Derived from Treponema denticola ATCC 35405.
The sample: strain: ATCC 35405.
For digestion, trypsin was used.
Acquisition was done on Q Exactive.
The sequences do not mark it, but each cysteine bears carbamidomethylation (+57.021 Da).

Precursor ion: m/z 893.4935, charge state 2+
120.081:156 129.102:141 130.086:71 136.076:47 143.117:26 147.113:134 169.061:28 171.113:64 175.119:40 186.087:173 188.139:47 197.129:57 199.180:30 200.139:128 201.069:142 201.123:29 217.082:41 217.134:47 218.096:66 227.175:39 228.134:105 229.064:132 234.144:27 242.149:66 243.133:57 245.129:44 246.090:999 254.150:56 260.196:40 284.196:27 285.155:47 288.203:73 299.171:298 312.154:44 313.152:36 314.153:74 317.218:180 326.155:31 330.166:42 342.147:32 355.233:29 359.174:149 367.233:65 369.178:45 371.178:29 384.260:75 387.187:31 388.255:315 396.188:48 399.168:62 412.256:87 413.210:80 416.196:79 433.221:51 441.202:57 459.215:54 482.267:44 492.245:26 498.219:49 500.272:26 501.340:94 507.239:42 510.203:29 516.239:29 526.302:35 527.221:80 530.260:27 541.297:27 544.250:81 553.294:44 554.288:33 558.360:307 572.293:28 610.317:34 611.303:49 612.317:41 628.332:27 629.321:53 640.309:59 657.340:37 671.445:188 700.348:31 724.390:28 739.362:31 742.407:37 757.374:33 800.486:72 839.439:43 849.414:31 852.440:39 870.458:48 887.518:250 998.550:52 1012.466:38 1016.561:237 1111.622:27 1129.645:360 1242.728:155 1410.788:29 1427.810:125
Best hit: MNIGQILESELGLAGLK
Assignment confidence: very strong, 99%
Not ruled out: nothing close
Modifications: none
Chemical formula: C78H136N20O25S
Explained intensity: 70%
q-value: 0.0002
Protein match: DNA-directed RNA polymerase subunit beta (rpoB, Q73JJ7)
Residues: 962-978
Protein's organism: Treponema denticola
Residues whose order the peaks leave open: M1-N2
Assignments:
246.090	b2
1129.645	y11
388.255	y4
558.360	y6
299.171	int IGQ
887.518	y9
1016.561	y10
671.445	y7
317.218	y3
186.087	int GQ
1242.728	y12
359.174	b3
129.102	y1-H2O
147.113	y1
229.064	b2-NH3
200.139	int NI-CO
1427.810	y14
228.134	int NI
501.340	y5
412.256	int IGQI
544.250	b5
416.196	b4
800.486	y8
130.086	y1-NH3
218.096	a2
242.149	int QI
171.113	int IG
399.168	b4-NH3
640.309	b6-NH3
243.133	int LE
998.550	y10-H2O
285.155	int NIG
312.154	int LES-H2O
330.166	int LES
217.082	int ES
260.196	y2
227.175	int IL
657.340	b6
342.147	b3-NH3
387.187	int SELG
199.180	int IL-CO
1410.788	y14-NH3
355.233	int QIL
284.196	int LGL
143.117	int IG-CO
500.272	y10-NH3++